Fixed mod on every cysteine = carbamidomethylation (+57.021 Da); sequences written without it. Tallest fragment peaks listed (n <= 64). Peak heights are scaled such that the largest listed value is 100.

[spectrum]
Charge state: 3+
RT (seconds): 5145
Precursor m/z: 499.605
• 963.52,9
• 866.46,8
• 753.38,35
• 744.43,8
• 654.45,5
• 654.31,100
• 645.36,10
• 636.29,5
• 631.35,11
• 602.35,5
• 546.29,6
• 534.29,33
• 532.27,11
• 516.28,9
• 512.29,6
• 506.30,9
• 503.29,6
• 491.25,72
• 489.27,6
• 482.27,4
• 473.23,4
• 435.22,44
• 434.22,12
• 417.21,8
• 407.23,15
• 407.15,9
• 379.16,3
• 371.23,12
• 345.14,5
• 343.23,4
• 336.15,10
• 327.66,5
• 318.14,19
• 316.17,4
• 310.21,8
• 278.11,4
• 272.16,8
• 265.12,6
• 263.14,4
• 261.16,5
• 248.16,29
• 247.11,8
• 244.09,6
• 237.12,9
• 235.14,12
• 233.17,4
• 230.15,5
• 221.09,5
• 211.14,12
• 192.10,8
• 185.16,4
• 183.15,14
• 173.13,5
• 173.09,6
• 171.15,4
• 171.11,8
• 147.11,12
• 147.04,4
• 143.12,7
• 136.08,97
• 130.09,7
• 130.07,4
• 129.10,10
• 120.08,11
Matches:
1) YTAVVPLVYGGETK (almost certain, 99%)
Molecular formula: C70H109N15O21
Explained intensity: 86%
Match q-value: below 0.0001
Protein match: Immunoglobulin J chain (JCHAIN, P01591)
Residues: 132-145
Taxon: Homo sapiens
Precursor neutral mass: 1495.793 Da
Order taken from the database: Y1-T2, G11-E12
Matched peaks: [(654.31, "y6"), (136.08, "immonium Y"), (491.25, "y5"), (435.22, "b4"), (753.38, "y7"), (534.29, "b5"), (248.16, "y2"), (318.14, "b3-H2O"), (407.23, "a4"), (183.15, "PL-CO internal"), (434.22, "y4"), (371.23, "TAVV internal"), (147.11, "y1"), (235.14, "VY-CO internal"), (211.14, "PL internal"), (631.35, "b6"), (129.10, "y1-H2O"), (336.15, "b3"), (516.28, "b5-H2O"), (506.30, "a5"), (963.52, "y9"), (407.15, "YGGE internal"), (237.12, "a2"), (171.11, "AV internal"), (272.16, "TAV internal"), (744.43, "b7"), (417.21, "b4-H2O"), (310.21, "VPL internal"), (866.46, "y8"), (247.11, "b2-H2O"), (130.09, "y1-NH3"), (143.12, "AV-CO internal"), (173.09, "TA internal"), (265.12, "b2"), (244.09, "GGE internal"), (221.09, "YG internal"), (327.66, "y6++"), (230.15, "y2-H2O"), (636.29, "y6-H2O"), (345.14, "GGET internal"), (473.23, "y5-H2O"), (263.14, "VY internal"), (278.11, "YGG internal"), (482.27, "y9++")]

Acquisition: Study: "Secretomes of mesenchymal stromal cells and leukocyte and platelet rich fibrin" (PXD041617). The analysed material came from Homo sapiens. Conditions of this sample: material: L-PRF conditioned medium; extract: conditioned medium, 3 kDa ultrafiltration. The proteins underwent trypsin digestion. Note that the data were acquired on LTQ Orbitrap Elite with HCD fragmentation.